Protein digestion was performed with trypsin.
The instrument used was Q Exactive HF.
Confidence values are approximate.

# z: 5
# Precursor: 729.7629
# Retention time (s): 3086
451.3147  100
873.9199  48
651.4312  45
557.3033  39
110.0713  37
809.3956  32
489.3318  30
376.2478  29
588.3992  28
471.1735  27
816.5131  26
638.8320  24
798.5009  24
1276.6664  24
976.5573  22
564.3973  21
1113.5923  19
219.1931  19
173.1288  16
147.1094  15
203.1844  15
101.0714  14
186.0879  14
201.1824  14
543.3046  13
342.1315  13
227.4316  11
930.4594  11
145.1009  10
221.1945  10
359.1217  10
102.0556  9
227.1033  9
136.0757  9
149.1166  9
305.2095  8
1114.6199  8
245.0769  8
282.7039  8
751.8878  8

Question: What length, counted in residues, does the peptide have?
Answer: Length: 26 residues.

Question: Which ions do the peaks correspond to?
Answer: [(451.31, "y1"), (564.40, "y2"), (282.70, "y2++"), (651.43, "y3"), (798.50, "y4"), (376.25, "b1"), (489.33, "b2"), (588.40, "b3"), (816.51, "b5"), (1113.59, "b7"), (557.30, "b7++"), (1276.67, "b8"), (638.83, "b8++"), (751.89, "b10++"), (809.40, "b11++"), (873.92, "b12++"), (930.46, "b13++"), (186.09, "int. GQ"), (227.10, "int. PE"), (245.08, "int. ED"), (342.13, "int. PED"), (359.12, "int. DDQ"), (471.17, "int. PEDE"), (101.07, "Imm-Q"), (102.06, "Imm-E"), (110.07, "Imm-H"), (136.08, "Imm-Y"), (305.21, "intact tag")]

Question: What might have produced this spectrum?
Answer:
  (+304.21)-ALVLDC(+57.02)HYPEDEIGQEDDQSDIFSIK(+304.21)	0.99

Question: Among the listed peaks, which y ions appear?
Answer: y1, y2, y3 and y4.

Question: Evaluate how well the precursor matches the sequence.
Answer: That is an error of -0.9 ppm, since the calculated m/z is 729.7635.